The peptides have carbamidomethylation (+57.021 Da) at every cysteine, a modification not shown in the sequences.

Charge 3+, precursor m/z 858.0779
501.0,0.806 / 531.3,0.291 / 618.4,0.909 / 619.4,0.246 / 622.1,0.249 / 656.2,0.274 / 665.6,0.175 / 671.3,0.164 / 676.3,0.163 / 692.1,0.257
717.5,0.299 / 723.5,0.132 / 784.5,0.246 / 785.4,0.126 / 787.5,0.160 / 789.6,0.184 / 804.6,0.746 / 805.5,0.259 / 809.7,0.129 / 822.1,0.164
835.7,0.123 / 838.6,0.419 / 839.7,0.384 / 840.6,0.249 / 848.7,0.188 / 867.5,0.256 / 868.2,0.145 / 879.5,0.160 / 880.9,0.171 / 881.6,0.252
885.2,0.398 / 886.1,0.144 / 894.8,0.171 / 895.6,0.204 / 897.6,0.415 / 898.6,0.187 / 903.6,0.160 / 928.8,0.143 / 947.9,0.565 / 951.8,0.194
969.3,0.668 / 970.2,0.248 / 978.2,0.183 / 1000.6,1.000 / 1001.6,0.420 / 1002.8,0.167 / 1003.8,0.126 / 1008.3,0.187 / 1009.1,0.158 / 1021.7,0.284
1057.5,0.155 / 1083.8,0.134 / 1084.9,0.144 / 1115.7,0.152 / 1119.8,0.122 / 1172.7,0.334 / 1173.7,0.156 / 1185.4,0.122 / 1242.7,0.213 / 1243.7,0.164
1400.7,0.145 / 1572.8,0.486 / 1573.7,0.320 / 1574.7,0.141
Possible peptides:
  GAPGSTAELLCNASAGDPVSVSPVMGK (prob. 0.99)
Matched intensity: 67%
Bonds covered: 15 of 26
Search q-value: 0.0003
From protein: FAD-binding FR-type domain-containing protein (CHLRE_01g000350v5, A0A2K3E4N1)
Protein positions: 260-286
Precursor neutral mass: 2571.212 Da
Residues the ladder does not order: G1-E8, N12-A13, S14-A15, P23-V24, G26-K27
Identified fragments: 531.3 -> y5; 618.4 -> y6; 717.5 -> y7; 804.6 -> y8; 903.6 -> y9; 1000.6 -> y10; 501.0 -> y10 2+; 1115.7 -> y11; 1172.7 -> y12; 838.6 -> y17 2+; 951.8 -> y19 2+; 671.3 -> b8; 784.5 -> b9; 897.6 -> b10; 1057.5 -> b11; 1242.7 -> b13; 622.1 -> b13 2+; 1400.7 -> b15; 1572.8 -> b17; 835.7 -> b18 2+; 885.2 -> b19 2+; 928.8 -> b20 2+; 978.2 -> b21 2+; 1021.7 -> b22 2+; 1119.8 -> b24 2+; 1185.4 -> b25 2+; 879.5 -> b10-H2O; 692.1 -> b15-H2O 2+; 969.3 -> b21-H2O 2+; 619.4 -> y6 isotope; 785.4 -> b9 isotope; 805.5 -> y8 isotope; 898.6 -> b10 isotope; 1001.6 -> y10 isotope; 1173.7 -> y12 isotope; 1573.7 -> b17 isotope

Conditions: Species sampled: Chlamydomonas reinhardtii. The sample: run type: fraction series; strain: UTEX 2337 (cell wall-less); material: whole cells; extract: nuclear extract (CelLytic PN kit); method: size exclusion fractionation (BioSep-SEC-s4000), Orbitrap Fusion; fraction: 34. Proteins were digested with trypsin. Fragments were measured at unit resolution, so match them within 0.5 m/z.